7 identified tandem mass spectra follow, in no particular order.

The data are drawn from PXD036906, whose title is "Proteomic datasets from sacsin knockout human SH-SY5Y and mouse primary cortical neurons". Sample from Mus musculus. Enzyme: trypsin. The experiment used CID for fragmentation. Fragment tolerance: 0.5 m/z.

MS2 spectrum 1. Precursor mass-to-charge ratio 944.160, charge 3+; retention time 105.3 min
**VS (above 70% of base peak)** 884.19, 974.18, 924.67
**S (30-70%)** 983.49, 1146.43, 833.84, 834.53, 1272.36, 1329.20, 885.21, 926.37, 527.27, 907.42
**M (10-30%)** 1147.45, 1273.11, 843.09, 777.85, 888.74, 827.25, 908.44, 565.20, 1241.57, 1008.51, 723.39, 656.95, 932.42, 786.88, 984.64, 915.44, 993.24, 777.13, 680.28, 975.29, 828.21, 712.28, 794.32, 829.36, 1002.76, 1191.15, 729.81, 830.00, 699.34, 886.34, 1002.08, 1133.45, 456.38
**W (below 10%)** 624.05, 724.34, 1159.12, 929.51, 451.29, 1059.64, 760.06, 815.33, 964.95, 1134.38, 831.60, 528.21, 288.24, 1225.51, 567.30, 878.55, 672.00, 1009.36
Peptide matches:
1. [+229.1629]-LLAPVALTC[+57.0215]GSDGSLYVGDFNYIR 0.99
Fragment ions:
- 288.24: y2+
- 451.29: y3+
- 527.27: b3+
- 528.21: b3+ iso1
- 565.20: y4+
- 656.95: b11++
- 712.28: y5+
- 723.39: b5+
- 724.34: b5+ iso1
- 760.06: y13++
- 794.32: b6+ or y14-H2O++
- 827.25: y6+
- 828.21: y6+ iso1
- 833.84: b15-H2O++
- 843.09: b15++
- 884.19: y7+
- 885.21: y7+ iso1
- 907.42: b7+
- 908.44: b7+ iso1
- 915.44: b16-H2O++
- 924.67: b16++
- 964.95: b17-H2O++
- 974.18: b17++
- 983.49: y8+
- 984.64: y8+ iso1
- 1002.76: b18++
- 1008.51: b8+
- 1009.36: b8+ iso1
- 1133.45: b20++
- 1146.43: y9+
- 1147.45: y9+ iso1
- 1225.51: b10+
- 1241.57: y10-H2O+
- 1272.36: b22++

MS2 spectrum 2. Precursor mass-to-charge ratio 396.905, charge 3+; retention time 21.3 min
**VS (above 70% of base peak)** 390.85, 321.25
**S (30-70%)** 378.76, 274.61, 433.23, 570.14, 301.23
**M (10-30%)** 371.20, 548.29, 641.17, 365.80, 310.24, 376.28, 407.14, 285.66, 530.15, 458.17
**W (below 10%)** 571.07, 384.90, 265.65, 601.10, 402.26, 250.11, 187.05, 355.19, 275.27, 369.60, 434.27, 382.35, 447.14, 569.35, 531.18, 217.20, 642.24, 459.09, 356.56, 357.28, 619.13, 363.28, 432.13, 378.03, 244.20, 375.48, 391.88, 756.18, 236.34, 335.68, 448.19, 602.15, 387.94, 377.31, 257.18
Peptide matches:
1. [+229.1629]-ATPAADGK[+229.1629] 0.99
Fragment ions:
- 217.20: y2++
- 274.61: y3++
- 285.66: b4++
- 301.23: b1+
- 310.24: y4++
- 321.25: b5++
- 376.28: y1+
- 377.31: y1+ iso1
- 378.76: b6++
- 390.85: p-H2O+++
- 402.26: b2+
- 407.14: b7++
- 433.23: y2+
- 434.27: y2+ iso1
- 548.29: y3+

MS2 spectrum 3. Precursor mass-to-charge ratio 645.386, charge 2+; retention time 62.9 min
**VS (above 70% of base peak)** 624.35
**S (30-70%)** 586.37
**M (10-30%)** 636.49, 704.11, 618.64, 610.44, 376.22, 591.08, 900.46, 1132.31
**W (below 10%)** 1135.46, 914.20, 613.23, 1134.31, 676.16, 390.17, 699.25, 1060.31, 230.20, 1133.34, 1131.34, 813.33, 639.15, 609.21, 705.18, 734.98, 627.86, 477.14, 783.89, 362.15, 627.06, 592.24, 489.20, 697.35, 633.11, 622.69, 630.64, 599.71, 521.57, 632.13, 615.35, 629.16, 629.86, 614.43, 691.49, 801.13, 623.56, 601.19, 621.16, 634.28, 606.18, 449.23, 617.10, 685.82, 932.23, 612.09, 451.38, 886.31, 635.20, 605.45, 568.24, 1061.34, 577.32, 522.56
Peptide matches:
1. [+229.1629]-C[+57.0215]SNLPLK[+229.1629] 0.99
Fragment ions:
- 362.15: a1+
- 376.22: y1+
- 390.17: b1+
- 477.14: b2+
- 489.20: y2+
- 586.37: y3+
- 591.08: b3+
- 592.24: b3+ iso1
- 636.49: p-H2O++
- 676.16: a4+
- 699.25: y4+
- 704.11: b4+
- 705.18: b4+ iso1
- 813.33: y5+
- 900.46: y6+
- 914.20: b6+

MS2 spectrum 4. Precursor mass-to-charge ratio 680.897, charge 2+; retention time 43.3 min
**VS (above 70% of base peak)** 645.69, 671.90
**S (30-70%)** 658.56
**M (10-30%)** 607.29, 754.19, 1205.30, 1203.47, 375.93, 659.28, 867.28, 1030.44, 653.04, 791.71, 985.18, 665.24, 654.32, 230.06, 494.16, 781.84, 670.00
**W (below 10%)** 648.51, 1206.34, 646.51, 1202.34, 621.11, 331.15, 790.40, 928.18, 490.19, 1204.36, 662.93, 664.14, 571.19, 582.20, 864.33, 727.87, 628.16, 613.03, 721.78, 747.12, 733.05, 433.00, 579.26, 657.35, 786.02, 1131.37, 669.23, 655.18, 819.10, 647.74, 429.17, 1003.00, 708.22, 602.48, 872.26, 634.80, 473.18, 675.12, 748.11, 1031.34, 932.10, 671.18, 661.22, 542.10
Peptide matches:
1. [+229.1629]-TYITYNK[+229.1629] 0.99
Fragment ions:
- 331.15: b1+
- 375.93: y1+
- 473.18: y2-NH3+
- 490.19: y2+
- 494.16: b2+
- 579.26: a3+
- 607.29: b3+
- 653.04: y3+
- 671.90: p-H2O++
- 708.22: b4+
- 754.19: y4+
- 867.28: y5+
- 985.18: b6+
- 1030.44: y6+
- 1031.34: y6+ iso1

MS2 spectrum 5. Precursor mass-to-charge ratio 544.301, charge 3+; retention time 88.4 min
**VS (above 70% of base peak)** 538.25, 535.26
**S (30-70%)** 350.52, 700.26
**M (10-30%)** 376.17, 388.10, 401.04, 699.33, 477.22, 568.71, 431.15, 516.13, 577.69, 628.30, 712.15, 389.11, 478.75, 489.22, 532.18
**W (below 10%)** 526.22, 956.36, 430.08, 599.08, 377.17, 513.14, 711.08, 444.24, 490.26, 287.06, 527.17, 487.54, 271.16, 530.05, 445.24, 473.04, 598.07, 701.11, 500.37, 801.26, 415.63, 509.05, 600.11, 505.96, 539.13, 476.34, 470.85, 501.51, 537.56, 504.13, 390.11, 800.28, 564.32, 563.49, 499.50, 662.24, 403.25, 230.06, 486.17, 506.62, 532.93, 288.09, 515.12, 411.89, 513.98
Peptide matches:
1. [+229.1629]-WFVFDTETK[+229.1629] 0.85
Fragment ions:
- 376.17: y1+
- 377.17: y1+ iso1
- 477.22: y2+
- 535.26: a2+ or y7++
- 538.25: p-H2O+++
- 568.71: b7-H2O++
- 577.69: b7++
- 628.30: b8++

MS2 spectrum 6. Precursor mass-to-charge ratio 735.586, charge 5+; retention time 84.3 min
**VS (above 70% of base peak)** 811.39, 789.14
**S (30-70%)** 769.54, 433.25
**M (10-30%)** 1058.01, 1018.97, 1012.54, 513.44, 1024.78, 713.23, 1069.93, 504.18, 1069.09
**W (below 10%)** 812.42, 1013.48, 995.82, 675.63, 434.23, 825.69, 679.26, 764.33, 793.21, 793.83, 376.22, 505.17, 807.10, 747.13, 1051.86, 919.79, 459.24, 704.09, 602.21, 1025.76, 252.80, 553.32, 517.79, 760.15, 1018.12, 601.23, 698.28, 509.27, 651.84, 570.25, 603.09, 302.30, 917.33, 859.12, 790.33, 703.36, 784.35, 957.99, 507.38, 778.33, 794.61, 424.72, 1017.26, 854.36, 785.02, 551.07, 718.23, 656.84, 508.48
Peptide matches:
1. [+229.1629]-FSAVQVLEHPWVNDDGLPENEHQLSVAGK[+229.1629] 0.90
Fragment ions:
- 376.22: y1+
- 433.25: y2+
- 434.23: y2+ iso1
- 504.18: y3+
- 505.17: y3+ iso1
- 769.54: y12++
- 1012.54: b16++
- 1024.78: b25+++
- 1069.09: b17++

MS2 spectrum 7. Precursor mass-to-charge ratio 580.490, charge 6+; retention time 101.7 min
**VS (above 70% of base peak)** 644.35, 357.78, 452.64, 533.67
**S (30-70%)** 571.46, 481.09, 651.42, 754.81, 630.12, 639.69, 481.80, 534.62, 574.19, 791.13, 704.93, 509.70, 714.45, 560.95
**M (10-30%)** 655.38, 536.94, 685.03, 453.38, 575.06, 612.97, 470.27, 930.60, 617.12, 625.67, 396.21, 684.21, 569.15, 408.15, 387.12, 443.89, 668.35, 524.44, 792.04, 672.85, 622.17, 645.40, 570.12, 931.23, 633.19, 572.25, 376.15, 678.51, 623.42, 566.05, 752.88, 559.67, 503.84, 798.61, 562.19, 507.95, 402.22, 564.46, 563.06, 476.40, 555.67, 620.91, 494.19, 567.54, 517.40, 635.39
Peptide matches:
1. [+229.1629]-TPESFLGPNAALVDLDSLVSRPGPTPPGSK[+229.1629] 0.99
Fragment ions:
- 357.78: y5++
- 376.15: y1+
- 644.35: b4+
- 645.40: b4+ iso1
- 651.42: y17+++
- 704.93: y12++
- 714.45: y5+